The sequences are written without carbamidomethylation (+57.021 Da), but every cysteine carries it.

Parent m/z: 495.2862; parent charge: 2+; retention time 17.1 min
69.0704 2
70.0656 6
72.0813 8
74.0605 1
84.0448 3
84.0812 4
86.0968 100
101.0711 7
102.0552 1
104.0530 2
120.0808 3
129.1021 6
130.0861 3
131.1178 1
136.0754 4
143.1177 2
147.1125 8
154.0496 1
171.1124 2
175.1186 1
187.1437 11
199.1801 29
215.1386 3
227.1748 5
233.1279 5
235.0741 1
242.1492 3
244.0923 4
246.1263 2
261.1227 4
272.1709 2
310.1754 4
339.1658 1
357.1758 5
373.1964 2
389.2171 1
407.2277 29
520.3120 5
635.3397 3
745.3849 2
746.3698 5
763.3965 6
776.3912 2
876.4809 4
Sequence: IIQDLIM(+15.99)K
Estimated confidence: very strong, 99%
Modified residues: oxidation on M7 | Formula: C44H80N10O13S | Calculated mass: 988.5627 Da | Explained intensity: 78% | Bond coverage: 6 of 7 | Taxon: Tepidanaerobacter acetatoxydans | Precursor neutral mass: 988.558 Da | Residues the ladder does not order: I6-M7
Annotated peaks: y1 = 147.1125; y3 = 407.2277; y4 = 520.3120; y5 = 635.3397; y6 = 763.3965; y7 = 876.4809; b2 = 227.1748; y1-H2O = 129.1021; y1-NH3 = 130.0861; y3-H2O = 389.2171; y6-H2O = 745.3849; y6-NH3 = 746.3698; y6-H2O(2+) = 373.1964; a2 = 199.1801; int(IQ) = 242.1492; int(QD) = 244.0923; int(IM(+15.99)) = 261.1227; int(IQD) = 357.1758; immonium Q-NH3 = 84.0448; immonium K-NH3 = 84.0812; immonium L/I = 86.0968; immonium Q = 101.0711; immonium M = 104.0530

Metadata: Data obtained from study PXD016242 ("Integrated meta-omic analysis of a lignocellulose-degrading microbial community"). Conditions of this sample: organism: SEM1b microbial consortium (Ruminiclostridium thermocellum, Coprothermobacter proteolyticus, Methanothermobacter thermautotrophicus and others); material: cells from culture; medium: spruce cellulose medium; time: 18 h. The proteins were cleaved with trypsin. MS2 spectra: HCD, acquired on Q Exactive.